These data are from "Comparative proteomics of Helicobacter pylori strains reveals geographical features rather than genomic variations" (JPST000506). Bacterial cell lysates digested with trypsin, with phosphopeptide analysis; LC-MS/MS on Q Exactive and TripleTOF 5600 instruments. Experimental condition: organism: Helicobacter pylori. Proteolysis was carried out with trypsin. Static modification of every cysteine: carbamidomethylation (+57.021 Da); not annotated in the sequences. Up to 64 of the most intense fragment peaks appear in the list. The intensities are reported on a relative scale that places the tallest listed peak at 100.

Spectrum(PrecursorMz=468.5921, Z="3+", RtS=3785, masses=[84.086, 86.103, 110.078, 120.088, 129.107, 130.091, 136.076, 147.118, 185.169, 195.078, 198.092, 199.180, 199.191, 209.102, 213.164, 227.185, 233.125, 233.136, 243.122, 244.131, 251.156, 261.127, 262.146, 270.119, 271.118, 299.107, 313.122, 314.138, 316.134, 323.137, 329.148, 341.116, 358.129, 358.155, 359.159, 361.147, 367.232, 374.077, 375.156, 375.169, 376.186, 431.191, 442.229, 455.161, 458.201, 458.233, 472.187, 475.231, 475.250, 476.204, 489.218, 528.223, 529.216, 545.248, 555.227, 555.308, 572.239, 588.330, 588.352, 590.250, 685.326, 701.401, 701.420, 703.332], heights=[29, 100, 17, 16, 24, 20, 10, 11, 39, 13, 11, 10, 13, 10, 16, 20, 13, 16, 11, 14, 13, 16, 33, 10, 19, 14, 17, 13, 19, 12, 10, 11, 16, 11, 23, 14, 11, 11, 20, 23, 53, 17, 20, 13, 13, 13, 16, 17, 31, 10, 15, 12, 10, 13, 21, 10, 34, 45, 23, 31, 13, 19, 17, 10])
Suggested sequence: NPYNTLILVNDK (99%)
PTMs: none | Elemental formula: C63H102N16O20 | Matched intensity: 39% | Order not fixed by the main ion series: N1-Y3
Peaks accounted for: 130.09: y_1-17, 136.08: imm(Y), 147.12: y_1, 195.08: b_2-17, 244.13: y_2-18, 262.15: y_2, 329.15: int(VND), 358.13: b_3-17, 359.16: y_3-17, 375.17: b_3, 376.19: y_3, 442.23: int(LVND), 458.23: y_4-17, 472.19: b_4-17, 475.25: y_4, 489.22: b_4, 572.24: b_5-18, 588.33: y_5, 590.25: b_5, 685.33: b_6-18, 701.42: y_6, 703.33: b_6